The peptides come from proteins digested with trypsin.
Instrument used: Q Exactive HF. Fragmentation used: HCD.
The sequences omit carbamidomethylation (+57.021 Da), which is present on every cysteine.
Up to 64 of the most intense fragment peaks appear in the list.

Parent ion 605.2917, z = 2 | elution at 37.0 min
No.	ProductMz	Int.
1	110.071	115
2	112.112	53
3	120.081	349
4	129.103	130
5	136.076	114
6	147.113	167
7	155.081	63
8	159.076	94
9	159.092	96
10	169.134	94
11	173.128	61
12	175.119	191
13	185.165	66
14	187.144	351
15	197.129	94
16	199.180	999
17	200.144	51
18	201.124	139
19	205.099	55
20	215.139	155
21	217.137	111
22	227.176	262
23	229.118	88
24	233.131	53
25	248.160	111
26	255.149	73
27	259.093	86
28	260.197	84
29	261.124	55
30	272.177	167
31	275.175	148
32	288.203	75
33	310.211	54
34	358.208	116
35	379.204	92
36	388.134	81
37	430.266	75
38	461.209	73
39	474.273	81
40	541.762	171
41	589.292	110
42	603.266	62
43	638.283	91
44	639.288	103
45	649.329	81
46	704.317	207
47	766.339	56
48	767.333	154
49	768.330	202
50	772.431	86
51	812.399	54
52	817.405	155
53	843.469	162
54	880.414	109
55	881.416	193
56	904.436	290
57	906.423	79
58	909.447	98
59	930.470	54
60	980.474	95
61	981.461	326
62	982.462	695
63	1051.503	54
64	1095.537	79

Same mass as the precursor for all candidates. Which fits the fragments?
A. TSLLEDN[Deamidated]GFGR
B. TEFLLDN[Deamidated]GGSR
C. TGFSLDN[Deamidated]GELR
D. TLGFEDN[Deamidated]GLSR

C, which is TGFSLDN[Deamidated]GELR.

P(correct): 0.98
What each peak is: 175.119 y1; 288.203 y2; 474.273 y4; 589.292 y5; 704.317 y6; 817.405 y7; 904.436 y8; 1051.503 y9; 159.076 b2; 120.081 immonium F